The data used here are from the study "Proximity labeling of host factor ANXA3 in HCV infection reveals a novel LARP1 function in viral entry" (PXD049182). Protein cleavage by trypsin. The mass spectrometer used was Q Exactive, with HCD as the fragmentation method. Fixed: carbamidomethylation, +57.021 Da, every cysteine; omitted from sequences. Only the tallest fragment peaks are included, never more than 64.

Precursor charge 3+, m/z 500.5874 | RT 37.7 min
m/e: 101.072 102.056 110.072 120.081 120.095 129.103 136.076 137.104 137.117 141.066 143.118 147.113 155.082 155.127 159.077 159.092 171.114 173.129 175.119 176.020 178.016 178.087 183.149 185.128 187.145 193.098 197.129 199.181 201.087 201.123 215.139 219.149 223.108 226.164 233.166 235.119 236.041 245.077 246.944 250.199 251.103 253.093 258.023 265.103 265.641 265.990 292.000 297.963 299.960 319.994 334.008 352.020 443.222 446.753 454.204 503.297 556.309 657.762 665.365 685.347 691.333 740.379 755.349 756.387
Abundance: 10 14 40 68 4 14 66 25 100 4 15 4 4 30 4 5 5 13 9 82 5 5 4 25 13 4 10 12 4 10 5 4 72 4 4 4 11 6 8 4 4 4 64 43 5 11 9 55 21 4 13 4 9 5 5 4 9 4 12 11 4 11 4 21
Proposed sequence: SYEDLK(+8.01)AELGNSR(+10.01) (0.85)
Modifications: a heavy SILAC label on K6 and a heavy SILAC label on R13; Elemental formula: C50[13C]12H100N12[15N]6O24; Monoisotopic mass: 1498.7383 Da; Matched intensity: 22%; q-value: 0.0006; Precursor neutral mass: 1498.740 Da
Assignments: 185.128 [y1], 443.222 [y4], 556.309 [y5], 685.347 [y6], 756.387 [y7], 446.753 [y8²⁺], 503.297 [y9²⁺], 251.103 [b2], 223.108 [a2], 102.056 [Imm-E], 136.076 [Imm-Y]